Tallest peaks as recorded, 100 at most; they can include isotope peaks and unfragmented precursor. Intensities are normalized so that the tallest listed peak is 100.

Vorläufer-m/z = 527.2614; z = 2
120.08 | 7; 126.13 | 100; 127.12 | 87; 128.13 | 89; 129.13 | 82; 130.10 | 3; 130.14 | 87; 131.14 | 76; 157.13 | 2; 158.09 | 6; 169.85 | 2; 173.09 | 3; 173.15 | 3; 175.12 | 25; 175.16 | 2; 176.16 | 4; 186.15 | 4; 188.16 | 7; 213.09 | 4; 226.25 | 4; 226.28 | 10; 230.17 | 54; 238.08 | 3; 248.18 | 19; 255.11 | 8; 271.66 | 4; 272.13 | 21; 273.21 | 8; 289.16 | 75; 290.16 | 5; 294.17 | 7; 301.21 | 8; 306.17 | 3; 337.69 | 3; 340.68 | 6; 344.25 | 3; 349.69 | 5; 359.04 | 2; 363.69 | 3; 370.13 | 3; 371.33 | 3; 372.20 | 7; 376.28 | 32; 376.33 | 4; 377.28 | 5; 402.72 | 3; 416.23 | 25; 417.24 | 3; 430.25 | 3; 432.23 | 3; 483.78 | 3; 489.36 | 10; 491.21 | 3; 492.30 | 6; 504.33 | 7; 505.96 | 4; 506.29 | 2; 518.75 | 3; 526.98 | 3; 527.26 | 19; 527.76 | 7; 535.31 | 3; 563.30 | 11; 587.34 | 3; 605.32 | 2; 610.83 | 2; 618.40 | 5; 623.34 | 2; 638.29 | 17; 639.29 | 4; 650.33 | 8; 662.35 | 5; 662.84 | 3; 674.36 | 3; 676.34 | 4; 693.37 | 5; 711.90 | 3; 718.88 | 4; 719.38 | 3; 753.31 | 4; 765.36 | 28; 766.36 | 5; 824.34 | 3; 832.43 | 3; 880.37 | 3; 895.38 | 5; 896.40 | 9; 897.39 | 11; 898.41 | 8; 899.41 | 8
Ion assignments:
immonium F 120.08
tag reporter 126.13
tag reporter 127.12
tag reporter 128.13
tag reporter 129.13
tag reporter 130.14
tag reporter 131.14
y(1)-NH3 158.09
y(1) 175.12
whole tag 230.17
y(2)-NH3 272.13
a(1) 273.21
y(2) 289.16
y(2) iso1 290.16
b(1) 301.21
b(2) 416.23
b(2) iso1 417.24
precursor-NH3^2 518.75
a(3) 535.31
b(3) 563.30
y(5) 638.29
y(5) iso1 639.29
b(4) 650.33
y(6) 753.31
b(5) 765.36
b(5) iso1 766.36
Leading candidate: [TMT6plex]-ADFSDNR [near certain, 99%]
Elemental formula: C41[13C]4H69N12[15N]O16; Theoretical neutral mass: 1052.5090 Da; Precursor error: -0.7 ppm; From protein: Beta-glucuronidase (GUSB, P08236); Protein's organism: Homo sapiens; Order not shown by the fragments: none

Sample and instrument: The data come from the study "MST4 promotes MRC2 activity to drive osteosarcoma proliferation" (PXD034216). The sample analysed here came from Homo sapiens. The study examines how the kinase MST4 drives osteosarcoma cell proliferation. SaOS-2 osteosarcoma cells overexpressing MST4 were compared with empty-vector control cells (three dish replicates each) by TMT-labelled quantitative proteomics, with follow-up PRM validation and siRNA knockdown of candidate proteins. The digestion used trypsin. Instrument and fragmentation method: Orbitrap Fusion, HCD.